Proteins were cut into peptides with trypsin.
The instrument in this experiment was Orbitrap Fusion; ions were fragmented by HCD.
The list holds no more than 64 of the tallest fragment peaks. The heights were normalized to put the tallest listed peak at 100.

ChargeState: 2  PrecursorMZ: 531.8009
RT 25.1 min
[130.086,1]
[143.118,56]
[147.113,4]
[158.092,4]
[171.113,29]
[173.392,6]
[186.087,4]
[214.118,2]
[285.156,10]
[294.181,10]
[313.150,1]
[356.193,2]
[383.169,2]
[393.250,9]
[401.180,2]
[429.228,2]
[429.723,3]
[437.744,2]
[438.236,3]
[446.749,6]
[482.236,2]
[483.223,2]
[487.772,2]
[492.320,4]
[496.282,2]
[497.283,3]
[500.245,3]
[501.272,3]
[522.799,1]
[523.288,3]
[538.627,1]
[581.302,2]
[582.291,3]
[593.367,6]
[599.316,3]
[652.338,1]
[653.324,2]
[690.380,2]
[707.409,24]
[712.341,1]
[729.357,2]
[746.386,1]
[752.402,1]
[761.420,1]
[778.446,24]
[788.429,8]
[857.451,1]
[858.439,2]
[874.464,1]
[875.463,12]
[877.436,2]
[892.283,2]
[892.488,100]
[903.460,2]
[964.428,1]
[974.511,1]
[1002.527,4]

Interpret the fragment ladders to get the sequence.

For precursor m/z 531.8009 and charge 2+: neutral mass 1061.587 Da.

y ions, from the C-terminus, starting at water plus a proton (19.018):
y1 147.113: +128.095 = K
y2 294.181: +147.068 = F
y3 393.250: +99.069 = V
y4 492.320: +99.070 = V
y5 593.367: +101.047 = T
y6 707.409: +114.042 = N
y7 778.446: +71.037 = A
y8 892.488: +114.042 = N
What is left from the last y ion to MH+: 170.11 = a gap consistent with A + V, or G + L/I

b series read N-terminus first; origin at a proton (1.007):
b2 171.113: +170.106 = a gap consistent with A + V, or G + L/I
b3 285.156: +114.043 = N
b4 356.193: +71.037 = A

That gives {170.106}NANTVVFK; these steps do not settle the rest.

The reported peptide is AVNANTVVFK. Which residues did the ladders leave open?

Gap 170.106 -> AV (170.106)
The peptide's calculated mass is 1061.587 Da.

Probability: 99%
Peak annotations:
892.488 → y8+
143.118 → a2+
171.113 → b2+
707.409 → y6+
778.446 → y7+
875.463 → y8-NH3+
294.181 → y2+
285.156 → b3+
393.250 → y3+
593.367 → y5+
446.749 → y8++
186.087 → int NA
158.092 → int NA-CO
492.320 → y4+
147.113 → y1+
438.236 → y8-NH3++
523.288 → precursor-NH3++
690.380 → y6-NH3+
214.118 → int VN
356.193 → b4+
496.282 → y9++
487.772 → y9-NH3++
653.324 → b7-NH3+
437.744 → y8-H2O++
401.180 → int NANT
130.086 → y1-NH3+
761.420 → y7-NH3+
522.799 → precursor-H2O++
652.338 → b7-H2O+